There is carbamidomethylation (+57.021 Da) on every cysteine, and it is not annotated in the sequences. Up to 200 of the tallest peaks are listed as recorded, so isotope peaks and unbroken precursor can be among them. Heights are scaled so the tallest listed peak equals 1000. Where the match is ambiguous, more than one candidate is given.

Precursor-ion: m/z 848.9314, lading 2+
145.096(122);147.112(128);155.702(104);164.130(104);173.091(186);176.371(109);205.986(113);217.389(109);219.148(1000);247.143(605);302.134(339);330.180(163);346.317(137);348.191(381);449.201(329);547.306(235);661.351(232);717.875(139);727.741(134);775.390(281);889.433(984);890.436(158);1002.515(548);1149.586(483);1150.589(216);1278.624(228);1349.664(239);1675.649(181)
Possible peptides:
1) FVTAEFINNNTGEIK - very high, 99%
Mods: none; Elemental formula: C76H117N19O25; Monoisotopic mass: 1695.8468 Da; Precursor error: +0.9 ppm; Intensity explained: 86%; Cleavages seen: 10 of 14; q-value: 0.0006; Taxon: Mycolicibacterium smegmatis; Peptide ends: one end was not made by the enzyme
Fragment annotation: 145.096: int. TA-CO; 147.112: y(1)+; 173.091: int. TA; 219.148: a(2)+; 247.143: b(2)+; 302.134: int. TAE; 330.180: b(3)-H2O+; 348.191: b(3)+; 449.201: int. TAEF; 547.306: y(5)+; 661.351: y(6)+; 775.390: y(7)+; 889.433: y(8)+; 890.436: y(8)+ iso1; 1002.515: y(9)+; 1149.586: y(10)+; 1150.589: y(10)+ iso1; 1278.624: y(11)+; 1349.664: y(12)+

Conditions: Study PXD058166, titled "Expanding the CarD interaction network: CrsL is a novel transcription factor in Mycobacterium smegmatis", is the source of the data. Taxon: Mycolicibacterium smegmatis. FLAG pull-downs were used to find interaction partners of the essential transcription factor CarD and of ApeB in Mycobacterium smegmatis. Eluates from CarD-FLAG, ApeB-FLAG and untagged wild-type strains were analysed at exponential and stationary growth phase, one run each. Sample details: material: cells; genotype: CarD-FLAG; treatment: anhydrotetracycline induction; dose: 1 ng/mL anhydrotetracycline; time: stationary phase (24 h); medium: Middlebrook 7H9 with 0.2% glycerol and 0.05% Tween 80; extract: anti-FLAG immunoprecipitation eluate. Protease: trypsin. Note that the data were acquired on Orbitrap Fusion Lumos with HCD fragmentation.